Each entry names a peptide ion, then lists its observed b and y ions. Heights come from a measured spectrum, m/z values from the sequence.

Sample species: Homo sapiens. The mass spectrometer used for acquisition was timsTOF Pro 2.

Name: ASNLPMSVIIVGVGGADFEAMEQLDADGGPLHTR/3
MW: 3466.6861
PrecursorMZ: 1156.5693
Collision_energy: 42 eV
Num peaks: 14
273.1194 747 b3+
386.2034 621 b4+
701.3287 999 b7+
737.4053 540 y7+
800.3971 882 b8+
923.4694 630 y9+
1026.5652 747 b10+
1125.6337 189 b11+
1172.0371 693 y23++
1221.5713 864 y24++
1281.7235 198 b13+
1334.6554 261 y26++
1338.7450 765 b14+
1384.1896 495 y27++

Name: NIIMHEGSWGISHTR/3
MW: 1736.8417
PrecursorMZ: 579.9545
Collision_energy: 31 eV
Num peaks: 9
341.2183 999 b3+
500.2576 926 y4+
613.3416 357 y5+
633.8024 772 y11++
663.3190 641 b12++
670.3631 479 y6+
755.8646 934 y13++
856.4424 439 y7+
882.4138 398 b8+

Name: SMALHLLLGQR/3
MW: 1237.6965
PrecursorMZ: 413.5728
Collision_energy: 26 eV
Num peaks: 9
360.1990 299 y3+
418.7587 855 y7++
473.2831 999 y4+
510.8193 397 y9++
540.2599 263 b5+
576.3395 587 y10++
586.3671 551 y5+
699.4512 402 y6+
836.5101 268 y7+

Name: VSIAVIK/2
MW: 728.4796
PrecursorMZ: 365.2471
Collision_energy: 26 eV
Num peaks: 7
260.1969 282 y2+
300.1918 97 b3+
359.2653 397 y3+
371.2289 498 b4+
430.3024 519 y4+
543.3865 999 y5+
630.4185 428 y6+

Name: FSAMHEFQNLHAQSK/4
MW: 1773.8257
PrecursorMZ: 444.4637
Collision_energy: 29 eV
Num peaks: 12
362.2034 944 y3+
433.2405 999 y4+
570.2994 954 y5+
669.8311 863 y11++
683.3835 718 y6+
703.2868 808 b6+
707.3221 790 b12++
735.3513 608 y12++
797.4265 681 y7+
925.4850 354 y8+
978.4138 173 b8+
1201.5961 336 y10+

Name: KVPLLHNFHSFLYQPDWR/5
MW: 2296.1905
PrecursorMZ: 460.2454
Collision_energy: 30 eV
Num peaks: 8
361.1983 616 y2+
476.2252 714 y3+
551.3915 633 b5+
573.2780 999 y4+
587.3300 526 b10++
660.8642 910 b11++
717.4062 553 b12++
949.5618 518 b8+

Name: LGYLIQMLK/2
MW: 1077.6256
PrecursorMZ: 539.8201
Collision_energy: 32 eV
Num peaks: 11
260.1969 254 y2+
334.1761 432 b3+
391.2374 391 y3+
447.2602 215 b4+
519.2960 955 y4+
632.3800 652 y5+
688.4028 179 b6+
745.4641 999 y6+
819.4433 132 b7+
908.5274 274 y7+
965.5488 890 y8+

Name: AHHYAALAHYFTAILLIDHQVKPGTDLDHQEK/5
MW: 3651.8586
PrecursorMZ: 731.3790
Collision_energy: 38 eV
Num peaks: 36
209.1033 425 b2+
382.6956 374 b7++
486.7436 480 b9++
541.2729 999 y4+
568.2752 429 b10++
570.2700 429 y10++
580.2626 338 b5+
634.3175 507 y11++
641.8094 468 b11++
651.2997 189 b6+
656.2998 354 y5+
683.8517 476 y12++
692.3333 189 b12++
727.8518 503 b13++
747.8810 334 y13++
764.3839 279 b7+
769.3839 244 y6+
816.4105 35 y14++
835.4210 381 b8+
840.9359 385 b15++
873.9239 645 y15++
884.4108 216 y7+
897.4779 319 b16++
930.4659 165 y16++
972.4799 161 b9+
987.0080 260 y17++
1042.4800 216 y9+
1043.5500 315 y18++
1100.0920 299 y19++
1135.5432 220 b10+
1135.6106 374 y20++
1139.5327 150 y10+
1193.6263 43 b21++
1259.6687 173 y22++
1267.6277 216 y11+
1341.2003 366 y23++

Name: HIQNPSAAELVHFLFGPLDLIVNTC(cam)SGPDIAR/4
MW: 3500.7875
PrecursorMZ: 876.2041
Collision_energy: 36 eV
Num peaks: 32
246.1561 660 y2+
251.1503 508 b2+
359.2401 374 y3+
488.7295 970 y9++
493.2518 526 b4+
545.7509 514 y10++
571.3198 450 y5+
580.8066 421 b11++
595.2852 771 y11++
628.3413 380 y6+
651.8271 532 y12++
715.3734 795 y7+
722.8702 526 b13++
748.3737 502 b7+
779.4122 678 b14++
819.4108 304 b8+
852.9465 631 b15++
875.4040 999 y8+
881.4572 339 b16++
899.4618 53 y17++
976.4517 327 y9+
986.5256 502 b18++
1044.0391 614 b19++
1090.4946 403 y10+
1100.5811 403 b20++
1157.1232 573 b21++
1160.6058 374 b11+
1189.5630 818 y11+
1206.6573 491 b22++
1263.6788 339 b23++
1302.6471 286 y12+
1514.7711 485 b28++

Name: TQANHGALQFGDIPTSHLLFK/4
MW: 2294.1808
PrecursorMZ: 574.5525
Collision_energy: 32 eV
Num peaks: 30
230.1135 314 b2+
294.1812 248 y2+
397.2012 430 b8++
407.2653 219 y3+
423.2476 387 y7++
461.2305 317 b9++
471.7740 368 y8++
520.3494 259 y4+
528.3160 266 y9++
534.7647 361 b10++
552.2525 335 b5+
609.2739 230 b6+
614.3402 310 y11++
620.7889 197 b12++
657.4083 277 y5+
677.3309 237 b13++
680.3110 197 b7+
687.8745 361 y12++
744.4403 842 y6+
776.3812 241 b15++
793.3951 332 b8+
845.4880 332 y7+
921.4537 270 b9+
942.5407 999 y8+
1055.6248 219 y9+
1097.5739 87 y20++
1170.6517 164 y10+
1227.6732 87 y11+
1240.5706 168 b12+
1374.7416 106 y12+

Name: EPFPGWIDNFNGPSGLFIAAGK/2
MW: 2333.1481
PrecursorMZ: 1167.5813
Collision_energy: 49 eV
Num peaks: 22
204.1343 376 y2+
275.1714 364 y3+
346.2085 999 y4+
374.1711 454 b3+
459.2926 200 y5+
471.2238 165 b4+
528.2453 337 b5+
606.3610 204 y6+
714.3246 321 b6+
776.4665 302 y8+
827.4086 439 b7+
863.4985 208 y9+
942.4356 149 b8+
960.5513 278 y10+
1017.5728 239 y11+
1056.4785 35 b9+
1131.6157 168 y12+
1203.5470 192 b10+
1278.6841 137 y13+
1392.7271 125 y14+
1507.7540 200 y15+
1620.8380 200 y16+

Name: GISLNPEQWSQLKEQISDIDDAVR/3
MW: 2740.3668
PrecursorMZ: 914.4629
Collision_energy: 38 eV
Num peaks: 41
258.1448 999 b3+
345.2245 338 y3+
371.2289 333 b4+
460.2514 414 y4+
485.2718 292 b5+
502.2564 437 y9++
566.2856 432 y10++
575.2784 342 y5+
582.3246 347 b6+
630.8069 248 y11++
688.3624 333 y6+
694.8544 391 y12++
711.3672 288 b7+
751.3965 468 y13++
803.3893 369 y7+
805.9123 266 b14++
815.4258 351 y14++
839.4258 396 b8+
858.9418 329 y15++
869.9416 270 b15++
890.4214 122 y8+
926.4836 630 b16++
951.9814 252 y16++
1003.5055 364 y9+
1016.0107 423 y17++
1025.5051 468 b9+
1027.5131 112 b18++
1080.5320 518 y18++
1112.5371 40 b10+
1129.0583 797 y19++
1131.5641 261 y10+
1141.5686 266 b20++
1186.0798 540 y20++
1199.0820 270 b21++
1240.5957 266 b11+
1242.6219 40 y21++
1260.6067 301 y11+
1284.1349 220 b23++
1286.1379 320 y22++
1481.7747 315 b13+
1501.7856 158 y13+